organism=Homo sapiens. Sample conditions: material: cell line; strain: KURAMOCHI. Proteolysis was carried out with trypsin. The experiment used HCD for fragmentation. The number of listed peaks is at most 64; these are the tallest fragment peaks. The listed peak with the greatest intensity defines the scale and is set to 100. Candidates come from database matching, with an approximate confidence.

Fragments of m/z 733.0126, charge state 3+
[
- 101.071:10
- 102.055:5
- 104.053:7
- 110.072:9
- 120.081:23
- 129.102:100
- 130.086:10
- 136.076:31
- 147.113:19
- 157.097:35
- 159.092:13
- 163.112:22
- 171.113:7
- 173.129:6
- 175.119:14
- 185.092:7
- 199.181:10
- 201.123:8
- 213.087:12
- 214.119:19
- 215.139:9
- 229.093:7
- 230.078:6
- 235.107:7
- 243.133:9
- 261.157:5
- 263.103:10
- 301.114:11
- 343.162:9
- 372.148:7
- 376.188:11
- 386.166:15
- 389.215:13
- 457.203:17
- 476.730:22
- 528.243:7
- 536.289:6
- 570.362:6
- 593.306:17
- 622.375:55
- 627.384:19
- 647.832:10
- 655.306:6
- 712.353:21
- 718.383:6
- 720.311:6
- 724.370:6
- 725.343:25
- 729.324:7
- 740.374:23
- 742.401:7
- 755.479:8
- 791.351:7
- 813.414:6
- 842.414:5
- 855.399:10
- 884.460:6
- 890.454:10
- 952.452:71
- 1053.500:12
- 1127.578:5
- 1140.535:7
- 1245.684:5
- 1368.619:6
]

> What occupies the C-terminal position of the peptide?
K (lysine).

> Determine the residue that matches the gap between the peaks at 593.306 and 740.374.
Observed difference: 147.068. Matching residue: phenylalanine (F). Residue mass: 147.068.

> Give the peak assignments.
y1: 147.113
y4: 389.215
y6: 593.306
y7: 740.374
y8: 855.399
y9: 952.452
y9^2: 476.730
y10: 1053.500
y11: 1140.535
y13: 1368.619
b1: 157.097
b2: 214.119
b4: 386.166
b5: 457.203
b6: 528.243
y1-NH3: 130.086
y14-H2O^2: 725.343
a1: 129.102
int(TV-CO): 173.129
int(PD-CO): 185.092
int(TV): 201.123
int(PD): 213.087
int(NN): 229.093
int(GGD): 230.078
int(DF-CO): 235.107
int(DF): 263.103
int(GGDA): 301.114
imm(Q): 101.071
imm(F): 120.081

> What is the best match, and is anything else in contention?
[Carbamyl]-IGGDAATTVNNSTPDFGFGGQK 99%

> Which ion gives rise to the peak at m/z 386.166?
m/z 386.166 is identified as b4, representing the first 4 residues (IGGD), charge 1+.

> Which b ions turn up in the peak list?
b1, b2, b4, b5 and b6.